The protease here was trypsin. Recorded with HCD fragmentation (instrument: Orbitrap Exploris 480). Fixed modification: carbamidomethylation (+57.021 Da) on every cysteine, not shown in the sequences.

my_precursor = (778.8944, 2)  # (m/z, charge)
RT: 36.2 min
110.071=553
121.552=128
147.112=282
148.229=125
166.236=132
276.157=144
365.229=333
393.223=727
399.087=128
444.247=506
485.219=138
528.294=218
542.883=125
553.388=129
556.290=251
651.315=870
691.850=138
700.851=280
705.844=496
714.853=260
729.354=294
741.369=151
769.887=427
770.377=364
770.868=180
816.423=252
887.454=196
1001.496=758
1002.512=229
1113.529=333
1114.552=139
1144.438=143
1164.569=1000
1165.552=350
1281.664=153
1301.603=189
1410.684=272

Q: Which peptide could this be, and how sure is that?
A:
- VGVHYNASREPAEK | 99%

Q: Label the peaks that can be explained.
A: 110.07 = imm. H, 147.11 = y1, 276.16 = y2, 365.23 = a4, 393.22 = b4, 444.25 = y4, 528.29 = a5, 556.29 = b5, 651.32 = y11^2+, 691.85 = y12-H2O^2+, 700.85 = y12^2+, 705.84 = b13^2+, 729.35 = y13^2+, 741.37 = b7, 769.89 = p-H2O^2+, 770.38 = p-NH3^2+, 816.42 = y7, 887.45 = y8, 1001.50 = y9, 1113.53 = b10, 1164.57 = y10, 1410.68 = b13

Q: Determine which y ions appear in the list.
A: y1, y2, y4, y7, y8, y9, y10, y11, y12 and y13.

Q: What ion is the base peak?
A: m/z 1164.569, ion y10, the last 10 residues (YNASREPAEK), charge 1+.

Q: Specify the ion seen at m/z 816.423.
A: Ion y7 is the peak at m/z 816.423: the last 7 residues (SREPAEK), charge 1+.